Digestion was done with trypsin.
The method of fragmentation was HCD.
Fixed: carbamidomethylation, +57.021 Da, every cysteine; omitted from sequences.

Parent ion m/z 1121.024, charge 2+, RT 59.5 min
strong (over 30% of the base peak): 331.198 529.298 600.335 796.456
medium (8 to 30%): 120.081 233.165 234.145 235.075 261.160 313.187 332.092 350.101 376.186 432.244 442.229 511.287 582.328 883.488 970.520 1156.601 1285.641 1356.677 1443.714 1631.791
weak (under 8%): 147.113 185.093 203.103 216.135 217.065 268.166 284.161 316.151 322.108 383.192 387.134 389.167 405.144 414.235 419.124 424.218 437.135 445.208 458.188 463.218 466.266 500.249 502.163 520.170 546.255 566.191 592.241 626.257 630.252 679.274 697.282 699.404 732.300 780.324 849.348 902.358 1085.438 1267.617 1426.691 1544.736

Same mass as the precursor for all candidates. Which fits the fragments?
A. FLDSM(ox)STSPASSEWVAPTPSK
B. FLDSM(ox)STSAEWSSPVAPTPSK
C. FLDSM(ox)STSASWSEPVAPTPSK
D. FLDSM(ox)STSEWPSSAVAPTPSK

B, FLDSM(ox)STSAEWSSPVAPTPSK. Looking at matched b and y ions, we get 15 for A, 20 for B, 17 for C and 15 for D.

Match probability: 99%
Assigned peaks: 120.081: imm F | 147.113: y1 | 185.093: internal SP | 216.135: y2-H2O | 217.065: internal SM(ox)-H2O | 233.165: a2 | 234.145: y2 | 235.075: internal SM(ox) | 261.160: b2 | 268.166: internal PVA | 284.161: internal SPV | 313.187: y3-H2O | 316.151: internal LDS | 322.108: internal SM(ox)S | 331.198: y3 | 332.092: internal DSM(ox)-H2O | 350.101: internal DSM(ox) | 376.186: b3 | 383.192: internal PTPS | 389.167: internal TSAE | 414.235: y4-H2O | 432.244: y4 | 437.135: internal DSM(ox)S | 445.208: b4-H2O | 463.218: b4 | 466.266: internal PVAPT | 511.287: y5-H2O | 529.298: y5 | 546.255: b5-CH4SO | 582.328: y6-H2O | 592.241: b5-H2O | 600.335: y6 | 679.274: b6-H2O | 697.282: b6 | 699.404: y7 | 780.324: b7-H2O | 796.456: y8 | 883.488: y9 | 970.520: y10 | 1085.438: b10 | 1156.601: y11 | 1285.641: y12 | 1356.677: y13 | 1426.691: y14-NH3 | 1443.714: y14 | 1631.791: y16